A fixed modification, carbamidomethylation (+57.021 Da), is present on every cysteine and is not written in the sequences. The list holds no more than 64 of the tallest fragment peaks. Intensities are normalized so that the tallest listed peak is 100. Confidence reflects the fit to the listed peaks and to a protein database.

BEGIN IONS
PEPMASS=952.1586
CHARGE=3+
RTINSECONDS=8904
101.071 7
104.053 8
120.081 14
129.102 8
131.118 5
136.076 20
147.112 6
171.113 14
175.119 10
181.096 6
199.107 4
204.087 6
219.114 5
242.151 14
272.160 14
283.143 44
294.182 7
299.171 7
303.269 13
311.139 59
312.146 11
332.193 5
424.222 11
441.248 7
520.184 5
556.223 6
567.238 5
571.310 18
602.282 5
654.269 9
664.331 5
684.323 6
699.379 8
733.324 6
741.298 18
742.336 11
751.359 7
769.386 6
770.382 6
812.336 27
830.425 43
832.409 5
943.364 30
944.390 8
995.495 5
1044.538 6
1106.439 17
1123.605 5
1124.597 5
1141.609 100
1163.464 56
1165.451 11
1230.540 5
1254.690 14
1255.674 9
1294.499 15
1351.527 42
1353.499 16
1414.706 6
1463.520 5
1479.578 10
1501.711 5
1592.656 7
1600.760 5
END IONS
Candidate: VATPVDWKDGDSVMVLPTIPEEEAKK (prob. 90%)
Elemental formula: C127H204N30O42S
Precursor mass error: +2.4 ppm
Cleavages seen: 9 of 25
Organism: Homo sapiens
Neutral mass: 2853.454 Da
Stretches of unproven order: V1-A2, P4-W7, K8-M14, T18-I19, P20-K25
Fragment annotation: {"147.11": "y1", "830.43": "y7", "1044.54": "y9", "1141.61": "y10", "571.31": "y10(2+)", "1254.69": "y11", "171.11": "b2", "272.16": "b3", "769.39": "b7", "1501.71": "b14", "751.36": "b14(2+)", "1600.76": "b15", "129.10": "y1-H2O", "1123.61": "y10-H2O", "1124.60": "y10-NH3", "995.50": "b9-NH3", "742.34": "b14-H2O(2+)", "556.22": "internal PEEEA", "684.32": "internal PEEEAK", "104.05": "Imm-M"}
Another precursor seems to contribute: YFLQGMGYMASSCMTR, charge 2, m/z 951.91; its peaks: y1 175.12, b2 311.14, b3 424.22, y4 567.24, y5 654.27, y6 741.30, y7 812.34, y9 1106.44, y10 1163.46, y11 1294.50, y12 1351.53, y13 1479.58

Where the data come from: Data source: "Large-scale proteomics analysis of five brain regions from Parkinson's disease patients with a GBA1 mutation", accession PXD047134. Species: Homo sapiens. Recorded for this sample: material: brain tissue; clinical group: control. The proteins had been digested by trypsin. The instrument in this experiment was Q Exactive HF; ions were fragmented by HCD.